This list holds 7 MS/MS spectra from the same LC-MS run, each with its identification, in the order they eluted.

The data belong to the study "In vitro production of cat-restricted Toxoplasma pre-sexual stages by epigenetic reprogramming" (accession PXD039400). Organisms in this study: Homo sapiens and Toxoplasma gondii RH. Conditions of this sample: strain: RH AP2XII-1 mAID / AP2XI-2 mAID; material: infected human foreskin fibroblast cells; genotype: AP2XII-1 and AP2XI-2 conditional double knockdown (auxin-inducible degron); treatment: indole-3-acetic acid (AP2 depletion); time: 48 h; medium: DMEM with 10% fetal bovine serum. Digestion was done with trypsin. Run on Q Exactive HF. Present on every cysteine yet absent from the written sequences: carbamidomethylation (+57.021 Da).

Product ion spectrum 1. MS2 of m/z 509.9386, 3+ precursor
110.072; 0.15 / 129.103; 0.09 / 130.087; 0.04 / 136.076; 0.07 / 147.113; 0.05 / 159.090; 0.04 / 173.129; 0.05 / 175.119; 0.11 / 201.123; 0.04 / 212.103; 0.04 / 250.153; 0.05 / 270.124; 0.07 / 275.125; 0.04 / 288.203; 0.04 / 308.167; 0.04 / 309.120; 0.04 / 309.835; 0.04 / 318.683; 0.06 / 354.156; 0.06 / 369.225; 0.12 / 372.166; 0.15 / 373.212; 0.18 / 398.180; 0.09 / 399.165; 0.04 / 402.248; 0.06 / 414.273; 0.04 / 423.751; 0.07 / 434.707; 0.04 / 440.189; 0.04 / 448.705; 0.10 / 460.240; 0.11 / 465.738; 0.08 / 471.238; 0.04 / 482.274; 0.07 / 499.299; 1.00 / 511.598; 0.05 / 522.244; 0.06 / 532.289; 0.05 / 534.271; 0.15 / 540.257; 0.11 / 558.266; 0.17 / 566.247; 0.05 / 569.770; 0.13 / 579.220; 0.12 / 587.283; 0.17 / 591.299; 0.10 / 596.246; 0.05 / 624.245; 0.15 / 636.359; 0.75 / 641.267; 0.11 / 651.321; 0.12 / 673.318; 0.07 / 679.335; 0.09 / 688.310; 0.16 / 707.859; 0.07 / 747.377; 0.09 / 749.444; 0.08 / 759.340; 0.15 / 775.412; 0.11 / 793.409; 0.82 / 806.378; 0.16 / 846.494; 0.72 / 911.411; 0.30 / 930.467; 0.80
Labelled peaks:
- 147.113: y1 +K
- 373.212: y3 +PE
- 460.240: y4 +S
- 793.409: y7 +GLY
- 930.467: y8 +H
- 465.738: y8++
- 534.271: y9++ +H
- 651.321: y11++ +AY
- 707.859: y12++ +L
- 129.103: y1-H2O
- 130.087: y1-NH3
- 372.166: int(AYH)
- 471.238: int(HGLY)
- 110.072: imm(H)
- 136.076: imm(Y)
Assignment: LLAYHHGLYSPEK
Confidence: very high
Other candidates: -
Elemental formula: C72H106N18O19 | Intensity explained: 31% | Taxon: Toxoplasma gondii

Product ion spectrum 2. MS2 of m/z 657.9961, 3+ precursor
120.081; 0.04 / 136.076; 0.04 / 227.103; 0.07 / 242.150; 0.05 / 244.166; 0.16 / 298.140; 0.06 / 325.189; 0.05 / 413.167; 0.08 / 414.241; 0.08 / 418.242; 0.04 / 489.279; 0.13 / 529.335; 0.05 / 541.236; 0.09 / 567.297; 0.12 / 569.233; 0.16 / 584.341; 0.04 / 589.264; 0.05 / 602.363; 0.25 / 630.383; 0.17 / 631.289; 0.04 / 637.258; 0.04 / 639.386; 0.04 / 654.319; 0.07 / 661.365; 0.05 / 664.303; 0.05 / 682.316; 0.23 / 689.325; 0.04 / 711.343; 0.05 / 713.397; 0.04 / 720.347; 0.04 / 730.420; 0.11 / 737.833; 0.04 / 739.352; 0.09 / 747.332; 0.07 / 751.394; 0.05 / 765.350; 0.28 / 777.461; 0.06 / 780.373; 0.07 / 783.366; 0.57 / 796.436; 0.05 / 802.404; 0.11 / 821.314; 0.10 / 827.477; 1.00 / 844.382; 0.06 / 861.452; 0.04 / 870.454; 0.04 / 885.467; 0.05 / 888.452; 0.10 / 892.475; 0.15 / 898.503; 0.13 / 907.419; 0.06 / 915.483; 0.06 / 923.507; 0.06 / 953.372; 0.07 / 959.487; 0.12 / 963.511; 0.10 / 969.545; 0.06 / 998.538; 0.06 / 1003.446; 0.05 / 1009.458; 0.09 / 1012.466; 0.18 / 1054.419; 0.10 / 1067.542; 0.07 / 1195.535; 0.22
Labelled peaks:
- 418.242: y4
- 489.279: y5 +A
- 602.363: y6 +L
- 730.420: y7 +Q
- 827.477: y8 +P
- 414.241: y8++
- 898.503: y9 +A
- 969.545: y10 +A
- 1003.446: b9
- 713.397: y7-NH3
- 298.140: int(PEA)
- 120.081: imm(F)
Assignment: LDQEGFSPEAAPQLAVGSR
Confidence: high
Other candidates: -
Elemental formula: C85H134N24O30 | Intensity explained: 29% | Taxon: Toxoplasma gondii

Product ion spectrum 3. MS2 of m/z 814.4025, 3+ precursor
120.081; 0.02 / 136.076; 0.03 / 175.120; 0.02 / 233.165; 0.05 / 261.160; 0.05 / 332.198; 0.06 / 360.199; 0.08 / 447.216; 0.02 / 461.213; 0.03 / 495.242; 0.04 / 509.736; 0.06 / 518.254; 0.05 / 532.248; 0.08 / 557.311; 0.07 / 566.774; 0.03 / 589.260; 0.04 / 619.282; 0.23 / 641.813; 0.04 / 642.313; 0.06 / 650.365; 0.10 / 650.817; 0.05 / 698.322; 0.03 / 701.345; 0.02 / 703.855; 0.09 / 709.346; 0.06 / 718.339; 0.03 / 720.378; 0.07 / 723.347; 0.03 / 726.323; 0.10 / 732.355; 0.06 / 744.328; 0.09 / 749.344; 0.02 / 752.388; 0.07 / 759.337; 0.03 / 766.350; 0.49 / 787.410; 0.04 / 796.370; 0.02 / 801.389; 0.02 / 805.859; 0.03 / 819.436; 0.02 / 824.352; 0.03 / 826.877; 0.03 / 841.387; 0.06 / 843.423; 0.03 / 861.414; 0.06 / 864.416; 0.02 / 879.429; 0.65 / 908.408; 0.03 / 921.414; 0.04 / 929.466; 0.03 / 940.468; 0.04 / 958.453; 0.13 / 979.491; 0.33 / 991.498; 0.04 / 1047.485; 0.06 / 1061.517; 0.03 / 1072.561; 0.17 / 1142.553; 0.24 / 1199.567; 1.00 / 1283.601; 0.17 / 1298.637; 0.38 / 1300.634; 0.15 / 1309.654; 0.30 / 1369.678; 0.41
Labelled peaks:
- 175.120: y1 +R
- 360.199: y3 +GQ
- 532.248: y5 +GD
- 619.282: y6 +S
- 766.350: y7 +F
- 879.429: y8 +L
- 1309.654: y12
- 703.855: y13++ +P
- 752.388: y14++ +P
- 744.328: b6
- 841.387: b7 +P
- 518.254: b9++ +PP
- 566.774: b10++ +P
- 1300.634: b12 +PA
- 650.817: b12++
- 732.355: b13++ +Y
- 861.414: y8-H2O
- 589.260: b5-H2O
- 726.323: b6-H2O
- 824.352: b7-NH3
- 921.414: b8-NH3
- 461.213: b8-NH3++
- 509.736: b9-NH3++
- 1283.601: b12-NH3
- 641.813: b12-H2O++
- 642.313: b12-NH3++
- 723.347: b13-H2O++
- 1061.517: b20-NH3++
- 233.165: int(LF-CO)
- 261.160: int(LF)
- 557.311: int(PPPPPA)
- 120.081: imm(F)
- 136.076: imm(Y)
Assignment: QSEVYHPPPPPAYVLFSGDGQR
Confidence: very high
Other candidates: -
Elemental formula: C112H161N29O33 | Intensity explained: 49%

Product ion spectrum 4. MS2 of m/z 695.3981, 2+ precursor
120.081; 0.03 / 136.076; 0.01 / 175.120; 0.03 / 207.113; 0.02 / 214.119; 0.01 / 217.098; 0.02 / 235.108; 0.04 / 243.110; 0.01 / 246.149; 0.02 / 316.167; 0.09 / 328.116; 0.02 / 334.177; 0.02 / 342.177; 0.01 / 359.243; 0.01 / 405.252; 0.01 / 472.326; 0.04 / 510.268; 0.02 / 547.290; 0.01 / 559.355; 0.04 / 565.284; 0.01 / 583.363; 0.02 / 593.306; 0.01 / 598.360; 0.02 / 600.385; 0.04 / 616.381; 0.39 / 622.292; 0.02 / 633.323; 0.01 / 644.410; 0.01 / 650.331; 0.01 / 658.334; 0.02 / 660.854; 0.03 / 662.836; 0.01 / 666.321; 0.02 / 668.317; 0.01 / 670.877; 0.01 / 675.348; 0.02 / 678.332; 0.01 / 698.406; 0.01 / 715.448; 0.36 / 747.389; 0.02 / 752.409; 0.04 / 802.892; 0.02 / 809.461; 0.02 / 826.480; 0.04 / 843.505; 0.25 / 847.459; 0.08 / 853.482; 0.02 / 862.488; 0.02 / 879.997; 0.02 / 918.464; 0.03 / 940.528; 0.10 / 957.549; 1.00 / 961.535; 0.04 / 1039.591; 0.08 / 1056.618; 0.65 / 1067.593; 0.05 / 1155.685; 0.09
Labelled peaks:
- 175.120: y1 +R
- 359.243: y3 +LA
- 472.326: y4 +L
- 559.355: y5 +S
- 616.381: y6 +G
- 715.448: y7 +V
- 843.505: y8 +Q
- 957.549: y9 +N
- 1056.618: y10 +V
- 1155.685: y11 +V
- 235.108: b2 +FS
- 334.177: b3 +V
- 547.290: b5 +VN
- 675.348: b6 +Q
- 918.464: b9 +VGS
- 826.480: y8-NH3
- 940.528: y9-NH3
- 1039.591: y10-NH3
- 217.098: b2-H2O
- 316.167: b3-H2O
- 207.113: a2
- 214.119: int(VN)
- 243.110: int(NQ)
- 342.177: int(VNQ)
- 120.081: imm(F)
Assignment: FSVVNQVGSLLAR
Confidence: very high
Other candidates: -
Elemental formula: C62H104N18O18 | Intensity explained: 83% | Taxon: Toxoplasma gondii

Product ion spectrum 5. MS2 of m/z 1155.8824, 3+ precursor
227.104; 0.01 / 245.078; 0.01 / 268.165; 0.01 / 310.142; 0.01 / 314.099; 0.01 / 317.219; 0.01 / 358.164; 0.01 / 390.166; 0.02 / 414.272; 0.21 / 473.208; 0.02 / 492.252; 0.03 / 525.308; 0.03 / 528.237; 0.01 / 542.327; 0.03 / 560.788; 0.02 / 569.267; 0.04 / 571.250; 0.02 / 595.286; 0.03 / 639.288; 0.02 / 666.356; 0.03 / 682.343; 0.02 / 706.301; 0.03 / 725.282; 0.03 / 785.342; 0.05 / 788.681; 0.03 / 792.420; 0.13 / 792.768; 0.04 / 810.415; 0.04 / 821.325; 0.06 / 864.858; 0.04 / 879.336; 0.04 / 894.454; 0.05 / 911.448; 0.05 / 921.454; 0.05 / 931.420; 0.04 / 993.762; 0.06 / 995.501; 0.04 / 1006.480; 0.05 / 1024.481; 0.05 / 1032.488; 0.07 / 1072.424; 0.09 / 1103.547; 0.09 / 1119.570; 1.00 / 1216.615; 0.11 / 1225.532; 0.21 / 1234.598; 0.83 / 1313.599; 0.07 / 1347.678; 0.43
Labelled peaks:
- 317.219: y3 +LGK
- 414.272: y4 +P
- 542.327: y5 +Q
- 792.420: y7 +SY
- 921.454: y8 +E
- 1119.570: y10 +PT
- 1234.598: y11 +D
- 1347.678: y12 +I
- 682.343: b8
- 810.415: b9 +Q
- 911.448: b10 +T
- 525.308: y5-NH3
- 492.252: b6-H2O
- 245.078: int(DE)
- 268.165: int(PLG)
- 569.267: int(PNGTAQ)
- 706.301: int(PTESYQ)
Assignment: GALPNGTAQTDGDDFIDESTLIDPTESYQPLGK
Confidence: high
Other candidates: -
Elemental formula: C149H229N37O58 | Intensity explained: 68%

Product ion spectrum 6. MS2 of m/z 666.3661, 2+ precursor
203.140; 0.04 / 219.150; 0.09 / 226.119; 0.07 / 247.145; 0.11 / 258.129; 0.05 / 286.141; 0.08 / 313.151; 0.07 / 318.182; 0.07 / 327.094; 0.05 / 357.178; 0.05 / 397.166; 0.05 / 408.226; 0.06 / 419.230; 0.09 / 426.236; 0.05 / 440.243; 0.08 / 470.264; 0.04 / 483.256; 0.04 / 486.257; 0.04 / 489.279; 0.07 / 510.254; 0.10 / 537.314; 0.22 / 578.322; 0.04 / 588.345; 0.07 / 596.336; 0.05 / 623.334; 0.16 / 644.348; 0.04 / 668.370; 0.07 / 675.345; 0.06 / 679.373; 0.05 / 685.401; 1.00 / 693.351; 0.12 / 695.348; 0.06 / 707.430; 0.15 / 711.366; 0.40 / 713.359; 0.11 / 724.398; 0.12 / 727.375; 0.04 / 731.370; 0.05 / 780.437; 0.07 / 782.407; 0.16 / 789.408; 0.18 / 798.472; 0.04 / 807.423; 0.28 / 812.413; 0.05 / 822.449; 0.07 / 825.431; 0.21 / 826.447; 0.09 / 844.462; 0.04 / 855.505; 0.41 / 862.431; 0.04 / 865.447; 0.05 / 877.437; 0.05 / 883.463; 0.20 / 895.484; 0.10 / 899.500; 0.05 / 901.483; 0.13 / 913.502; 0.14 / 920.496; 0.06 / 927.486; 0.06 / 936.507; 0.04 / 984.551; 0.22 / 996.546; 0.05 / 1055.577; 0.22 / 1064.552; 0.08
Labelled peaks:
- 203.140: y2 +AI
- 913.502: y9
- 247.145: b2 +VF
- 318.182: b3 +A
- 419.230: b4 +T
- 644.348: b6 +PQ
- 731.370: b7 +S
- 844.462: b8 +L
- 901.483: b9 +G
- 470.264: y5-H2O
- 895.484: y9-H2O
- 713.359: b7-H2O
- 826.447: b8-H2O
- 883.463: b9-H2O
- 996.546: b10-H2O
- 219.150: a2
Assignment: VFATPQSLGLDAI
Confidence: very high
Other candidates: -
Elemental formula: C61H98N14O19 | Intensity explained: 19% | Taxon: Toxoplasma gondii

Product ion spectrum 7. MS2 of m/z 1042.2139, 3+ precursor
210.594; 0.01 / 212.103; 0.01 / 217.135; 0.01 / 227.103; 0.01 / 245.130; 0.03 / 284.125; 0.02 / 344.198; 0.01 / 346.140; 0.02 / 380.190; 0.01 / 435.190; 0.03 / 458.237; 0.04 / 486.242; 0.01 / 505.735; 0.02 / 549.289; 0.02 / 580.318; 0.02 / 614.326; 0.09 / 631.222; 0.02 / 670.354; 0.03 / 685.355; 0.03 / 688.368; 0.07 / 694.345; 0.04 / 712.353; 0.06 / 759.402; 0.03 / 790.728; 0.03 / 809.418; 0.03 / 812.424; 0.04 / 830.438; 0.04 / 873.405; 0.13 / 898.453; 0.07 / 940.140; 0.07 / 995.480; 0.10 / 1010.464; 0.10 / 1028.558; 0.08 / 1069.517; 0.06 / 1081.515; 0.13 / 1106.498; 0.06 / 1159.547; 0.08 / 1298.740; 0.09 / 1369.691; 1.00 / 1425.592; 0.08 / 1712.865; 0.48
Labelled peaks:
- 549.289: y5
- 712.353: y6 +Y
- 898.453: y8 +SV
- 1159.547: y11 +SSS
- 1369.691: y13 +PL
- 685.355: y13++
- 1712.865: y16 +PFV
- 688.368: b7
- 759.402: b8 +A
- 830.438: b9 +A
- 694.345: y6-H2O
- 486.242: b5-H2O
- 670.354: b7-H2O
- 812.424: b9-H2O
- 217.135: int(PF-CO)
- 227.103: int(PE)
- 245.130: int(PF)
- 284.125: int(GPE)
- 344.198: int(VPF)
Assignment: TALAM[Oxidation]AIAASLGPEVPFVPLSSSSVYSSEVK
Confidence: high
Other candidates: -
Elemental formula: C140H226N32O46S | Intensity explained: 63% | Taxon: Toxoplasma gondii